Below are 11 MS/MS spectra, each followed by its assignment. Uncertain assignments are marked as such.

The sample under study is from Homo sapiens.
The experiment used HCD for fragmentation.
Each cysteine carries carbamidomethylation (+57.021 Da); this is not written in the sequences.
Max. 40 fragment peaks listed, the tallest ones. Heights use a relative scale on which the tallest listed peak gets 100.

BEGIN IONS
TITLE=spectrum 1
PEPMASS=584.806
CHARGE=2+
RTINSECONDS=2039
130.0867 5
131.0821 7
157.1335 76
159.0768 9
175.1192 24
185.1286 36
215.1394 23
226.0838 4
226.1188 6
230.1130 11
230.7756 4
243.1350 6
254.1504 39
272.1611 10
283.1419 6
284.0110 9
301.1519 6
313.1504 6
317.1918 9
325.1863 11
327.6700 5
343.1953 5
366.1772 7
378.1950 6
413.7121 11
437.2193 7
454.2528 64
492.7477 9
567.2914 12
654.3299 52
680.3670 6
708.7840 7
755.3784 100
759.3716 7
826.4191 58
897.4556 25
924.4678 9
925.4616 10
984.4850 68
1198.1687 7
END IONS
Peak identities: {"175.12": "y1 +R", "317.19": "y3 +AA", "454.25": "y4 +H", "654.33": "y6 +AE", "327.67": "y6++", "755.38": "y7 +T", "378.20": "y7++", "826.42": "y8 +A", "413.71": "y8++", "897.46": "y9 +A", "984.49": "y10 +S", "492.75": "y10++", "185.13": "b2 +AL", "272.16": "b3 +S", "343.20": "b4 +A", "254.15": "b3-H2O", "325.19": "b4-H2O", "157.13": "a2", "131.08": "int. SA-CO", "159.08": "int. SA", "230.11": "int. SAA"}
Possible identities:
#1 ALSAATAEHAAR - 0.99
Modified residues: none; Calculated mass: 1167.5996 Da

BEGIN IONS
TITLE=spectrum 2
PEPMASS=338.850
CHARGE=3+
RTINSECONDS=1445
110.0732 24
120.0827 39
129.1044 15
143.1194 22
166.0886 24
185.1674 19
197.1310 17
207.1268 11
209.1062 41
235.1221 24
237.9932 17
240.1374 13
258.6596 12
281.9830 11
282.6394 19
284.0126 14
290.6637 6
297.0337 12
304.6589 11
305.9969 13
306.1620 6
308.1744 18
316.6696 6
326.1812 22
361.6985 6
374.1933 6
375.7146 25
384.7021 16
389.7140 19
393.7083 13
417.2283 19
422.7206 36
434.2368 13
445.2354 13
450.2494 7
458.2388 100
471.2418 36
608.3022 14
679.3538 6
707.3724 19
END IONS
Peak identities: {"166.09": "y1 +F", "471.24": "y4 +PHA", "608.30": "y5 +H", "707.37": "y6 +V", "422.72": "y7++ +H", "458.24": "y8++ +A", "308.17": "b3 +VAH", "389.71": "b7++", "143.12": "a2", "207.13": "int. HP-CO", "209.11": "int. AH", "235.12": "int. HP", "306.16": "int. PHA", "445.24": "int. AHVH", "110.07": "Imm-H", "120.08": "Imm-F"}
Possible identities:
#1 VAHVHPHAF - 0.99
Modified residues: none; Calculated mass: 1013.5195 Da

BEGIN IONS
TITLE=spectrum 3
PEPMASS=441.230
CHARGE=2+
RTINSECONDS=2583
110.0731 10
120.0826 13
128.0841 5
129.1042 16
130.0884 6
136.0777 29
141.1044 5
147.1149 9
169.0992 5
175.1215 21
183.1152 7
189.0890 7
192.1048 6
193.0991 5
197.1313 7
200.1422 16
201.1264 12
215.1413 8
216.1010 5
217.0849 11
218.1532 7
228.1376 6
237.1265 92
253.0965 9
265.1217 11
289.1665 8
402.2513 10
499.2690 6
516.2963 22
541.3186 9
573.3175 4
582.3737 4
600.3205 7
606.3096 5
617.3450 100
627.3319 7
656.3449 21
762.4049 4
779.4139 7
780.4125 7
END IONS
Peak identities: {"175.12": "y1 +R", "289.17": "y2 +N", "402.25": "y3 +L", "516.30": "y4 +N", "617.35": "y5 +T", "780.41": "y6 +Y", "265.12": "b2 +TY", "499.27": "y4-NH3", "600.32": "y5-NH3", "762.40": "y6-H2O", "237.13": "a2", "200.14": "int. NL-CO", "216.10": "int. TN", "228.14": "int. NL", "136.08": "Imm-Y"}
Possible identities:
#1 TYTNLNR - 0.99
Modified residues: none; Calculated mass: 880.4403 Da

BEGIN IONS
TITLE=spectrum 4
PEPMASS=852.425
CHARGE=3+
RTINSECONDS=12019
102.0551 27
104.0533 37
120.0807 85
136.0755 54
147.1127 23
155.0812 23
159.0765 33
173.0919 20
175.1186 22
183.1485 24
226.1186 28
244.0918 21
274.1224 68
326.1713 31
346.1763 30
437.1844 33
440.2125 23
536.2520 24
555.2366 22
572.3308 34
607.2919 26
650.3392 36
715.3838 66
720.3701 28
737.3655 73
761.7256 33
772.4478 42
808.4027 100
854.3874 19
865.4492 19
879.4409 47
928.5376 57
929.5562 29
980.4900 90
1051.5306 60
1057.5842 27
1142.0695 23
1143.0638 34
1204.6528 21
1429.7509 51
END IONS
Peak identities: {"175.12": "y1 +R", "572.33": "y4 +FHI", "772.45": "y6 +TV", "928.54": "y8 +GV", "1057.58": "y9 +E", "1204.65": "y10 +F", "1429.75": "y13 +PGA", "715.38": "y13++", "1142.07": "y21++", "159.08": "b2 +SA", "226.12": "int. PGA", "326.17": "int. PLD", "440.21": "int. NPLD", "102.06": "Imm-E", "120.08": "Imm-F"}
Possible identities:
#1 SANPLDNN[Deamidated]GIEPGAFEGVTVFHIR - 0.70
#2 SANPLDN[Deamidated]NGIEPGAFEGVTVFHIR - 0.10
#3 none of these - 0.20

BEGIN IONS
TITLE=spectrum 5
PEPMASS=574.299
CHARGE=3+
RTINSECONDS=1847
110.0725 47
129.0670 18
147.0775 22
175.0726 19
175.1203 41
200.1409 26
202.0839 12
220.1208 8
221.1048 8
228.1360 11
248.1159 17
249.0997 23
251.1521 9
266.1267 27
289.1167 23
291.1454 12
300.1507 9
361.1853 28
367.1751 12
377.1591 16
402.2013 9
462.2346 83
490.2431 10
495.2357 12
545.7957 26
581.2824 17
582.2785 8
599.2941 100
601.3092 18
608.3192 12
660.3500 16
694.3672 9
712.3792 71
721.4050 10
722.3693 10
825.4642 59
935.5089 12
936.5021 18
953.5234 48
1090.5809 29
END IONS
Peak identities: {"175.12": "y1 +R", "361.19": "y3 +GE", "462.23": "y4 +T", "599.29": "y5 +H", "300.15": "y5++", "712.38": "y6 +L", "825.46": "y7 +L", "953.52": "y8 +Q", "1090.58": "y9 +H", "545.80": "y9++", "660.35": "y11++ +TQ", "175.07": "b2 +SS", "289.12": "b3 +N", "402.20": "b4 +L", "581.28": "y5-H2O", "291.15": "y5-H2O++", "694.37": "y6-H2O", "935.51": "y8-H2O", "936.50": "y8-NH3", "601.31": "y10-NH3++", "147.08": "a2", "200.14": "int. NL-CO", "202.08": "int. SN", "228.14": "int. NL", "251.15": "int. LH", "266.13": "int. QH", "367.18": "int. TQH", "495.24": "int. TQHQ", "110.07": "Imm-H"}
Possible identities:
#1 SSNLTQHQLLHTGER - 0.99
Modified residues: none; Calculated mass: 1719.8652 Da

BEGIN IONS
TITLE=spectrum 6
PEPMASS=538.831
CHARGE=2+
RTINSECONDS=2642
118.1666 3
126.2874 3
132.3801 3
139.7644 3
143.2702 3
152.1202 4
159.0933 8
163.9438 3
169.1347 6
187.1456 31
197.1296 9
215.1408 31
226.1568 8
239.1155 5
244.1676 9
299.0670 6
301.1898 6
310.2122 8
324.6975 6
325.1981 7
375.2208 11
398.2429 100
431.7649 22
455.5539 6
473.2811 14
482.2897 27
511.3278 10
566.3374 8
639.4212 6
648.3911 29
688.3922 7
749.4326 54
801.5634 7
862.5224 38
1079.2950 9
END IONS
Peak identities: {"244.17": "y2 +PK", "301.19": "y3 +G", "398.24": "y4 +P", "511.33": "y5 +L", "648.39": "y6 +H", "324.70": "y6++", "749.43": "y7 +T", "375.22": "y7++", "862.52": "y8 +L", "431.76": "y8++", "482.29": "y9++ +T", "215.14": "b2 +LT", "566.34": "b5 +LTH", "226.16": "y2-H2O", "473.28": "y9-H2O++", "197.13": "b2-H2O", "310.21": "b3-H2O", "187.15": "a2", "239.12": "int. TH"}
Possible identities:
#1 LTLTHLPGPK - 0.99
Modified residues: none; Calculated mass: 1075.6390 Da

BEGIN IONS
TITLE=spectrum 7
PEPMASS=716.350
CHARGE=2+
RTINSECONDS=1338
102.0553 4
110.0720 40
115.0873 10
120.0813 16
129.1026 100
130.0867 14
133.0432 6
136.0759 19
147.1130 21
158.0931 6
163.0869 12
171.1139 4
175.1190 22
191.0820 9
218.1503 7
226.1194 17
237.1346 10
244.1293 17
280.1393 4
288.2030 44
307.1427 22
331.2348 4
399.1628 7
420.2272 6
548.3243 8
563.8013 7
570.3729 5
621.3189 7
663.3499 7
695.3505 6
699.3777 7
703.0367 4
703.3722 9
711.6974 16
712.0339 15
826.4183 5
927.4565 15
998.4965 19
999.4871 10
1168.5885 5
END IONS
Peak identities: {"147.11": "y1 +K", "307.14": "y2 +C", "420.23": "y3 +L", "548.32": "y4 +K", "663.35": "y5 +D", "826.42": "y6 +Y", "927.46": "y7 +T", "998.50": "y8 +A", "563.80": "y9++ +K", "621.32": "y10++ +D", "191.08": "b1 +[Carbamyl]-F", "129.10": "y1-H2O", "130.09": "y1-NH3", "163.09": "a1", "120.08": "Imm-F", "133.04": "Imm-C(cam)", "136.08": "Imm-Y"}
Possible identities:
#1 [Carbamyl]-FDKATYDKLCK - 0.99
Modified residues: carbamylation on the N-terminus; Calculated mass: 1430.6864 Da

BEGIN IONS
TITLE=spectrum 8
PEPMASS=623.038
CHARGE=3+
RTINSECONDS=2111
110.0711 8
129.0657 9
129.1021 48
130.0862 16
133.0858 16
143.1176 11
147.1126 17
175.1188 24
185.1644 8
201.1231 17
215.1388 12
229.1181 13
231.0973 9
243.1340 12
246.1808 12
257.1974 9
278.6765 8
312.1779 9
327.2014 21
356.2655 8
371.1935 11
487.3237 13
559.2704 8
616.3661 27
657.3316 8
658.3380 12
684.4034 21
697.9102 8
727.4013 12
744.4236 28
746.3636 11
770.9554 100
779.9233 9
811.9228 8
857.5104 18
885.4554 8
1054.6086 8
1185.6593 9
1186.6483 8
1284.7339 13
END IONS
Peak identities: {"147.11": "y1 +K", "246.18": "y2 +V", "487.32": "y4 +LQ", "616.37": "y5 +E", "744.42": "y6 +Q", "857.51": "y7 +L", "770.96": "y13++", "129.10": "y1-H2O", "130.09": "y1-NH3", "727.40": "y6-NH3", "697.91": "y12-H2O++", "143.12": "a1", "201.12": "int. VE-CO", "215.14": "int. EL-CO", "229.12": "int. VE", "243.13": "int. EL", "257.20": "int. KK", "356.27": "int. KKV", "371.19": "int. LQE"}
Possible identities:
#1 [Acetyl]-KRKKVEAQLQELQVK - 0.90
Modified residues: acetylation on the N-terminus; Calculated mass: 1866.1051 Da

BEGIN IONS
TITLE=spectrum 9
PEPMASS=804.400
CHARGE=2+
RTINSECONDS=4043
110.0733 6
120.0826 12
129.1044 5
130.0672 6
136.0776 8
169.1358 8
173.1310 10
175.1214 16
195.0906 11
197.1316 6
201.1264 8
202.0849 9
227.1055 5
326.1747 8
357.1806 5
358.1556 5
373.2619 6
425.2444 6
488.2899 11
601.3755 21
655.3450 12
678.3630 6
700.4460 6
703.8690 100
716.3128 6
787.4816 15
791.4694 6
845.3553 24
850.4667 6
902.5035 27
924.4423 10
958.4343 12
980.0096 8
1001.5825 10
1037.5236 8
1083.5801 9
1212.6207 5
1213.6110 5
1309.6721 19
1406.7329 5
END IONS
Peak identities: {"175.12": "y1 +R", "791.47": "y6", "1083.58": "y8 +YE", "1212.62": "y9 +E", "1309.67": "y10 +P", "655.35": "y10++", "1406.73": "y11 +P", "703.87": "y11++", "202.08": "b2 +SN", "902.50": "y7-H2O", "227.11": "int. PE", "120.08": "Imm-F", "136.08": "Imm-Y"}
Possible identities:
#1 SNPPEYEFLWGLR - 0.99
Modified residues: none; Calculated mass: 1606.7780 Da

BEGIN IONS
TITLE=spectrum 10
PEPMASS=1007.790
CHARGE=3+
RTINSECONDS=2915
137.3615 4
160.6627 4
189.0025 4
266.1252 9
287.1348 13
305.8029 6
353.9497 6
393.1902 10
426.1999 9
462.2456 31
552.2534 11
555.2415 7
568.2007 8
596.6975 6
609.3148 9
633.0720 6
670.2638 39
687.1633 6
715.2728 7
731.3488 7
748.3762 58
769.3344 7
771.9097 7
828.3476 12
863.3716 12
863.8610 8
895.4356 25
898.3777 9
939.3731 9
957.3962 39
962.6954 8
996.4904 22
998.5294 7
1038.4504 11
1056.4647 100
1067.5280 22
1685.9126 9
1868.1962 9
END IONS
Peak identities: {"287.13": "y3 +PGN", "552.25": "y5 +HQ", "748.38": "y7 +PV", "895.44": "y8 +F", "996.49": "y9 +T", "1067.53": "y10 +A", "568.20": "b5", "715.27": "b6 +F", "828.35": "b7 +L", "957.40": "b8 +E", "1056.46": "b9 +V", "863.37": "b15++", "731.35": "y7-NH3", "1038.45": "b9-H2O", "266.13": "int. HQ", "426.20": "int. PEAQ", "462.25": "int. PVHQ", "555.24": "int. PEAQE", "670.26": "int. PEAQED"}
Possible identities:
#1 EGDHEFLEVPEAQEDVEATFPVHQPGN isolated at M+1 - 0.90
Modified residues: none; Calculated mass: 3019.3472 Da

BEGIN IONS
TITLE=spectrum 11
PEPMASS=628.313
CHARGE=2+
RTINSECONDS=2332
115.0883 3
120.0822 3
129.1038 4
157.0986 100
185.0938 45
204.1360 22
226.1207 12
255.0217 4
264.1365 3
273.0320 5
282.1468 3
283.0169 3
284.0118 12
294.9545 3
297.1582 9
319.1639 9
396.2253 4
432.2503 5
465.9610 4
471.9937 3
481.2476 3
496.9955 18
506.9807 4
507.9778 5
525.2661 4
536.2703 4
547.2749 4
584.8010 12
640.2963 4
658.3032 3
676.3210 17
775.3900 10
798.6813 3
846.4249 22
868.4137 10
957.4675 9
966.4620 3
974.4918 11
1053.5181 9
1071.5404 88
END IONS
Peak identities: {"204.14": "y2 +GK", "319.16": "y3 +D", "432.25": "y4 +L", "547.27": "y5 +D", "676.32": "y6 +E", "775.39": "y7 +V", "846.42": "y8 +A", "974.49": "y9 +Q", "1071.54": "y10 +P", "536.27": "y10++", "584.80": "y11++ +P", "185.09": "b2 +SP", "282.15": "b3 +P", "481.25": "b5 +QA", "129.10": "y1-H2O", "658.30": "y6-H2O", "957.47": "y9-NH3", "264.14": "b3-H2O", "157.10": "a2", "226.12": "int. PQ", "297.16": "int. PQA", "396.23": "int. PQAV", "640.30": "int. PQAVED"}
Possible identities:
#1 SPPQAVEDLDGK - 0.99
Modified residues: none; Calculated mass: 1254.6092 Da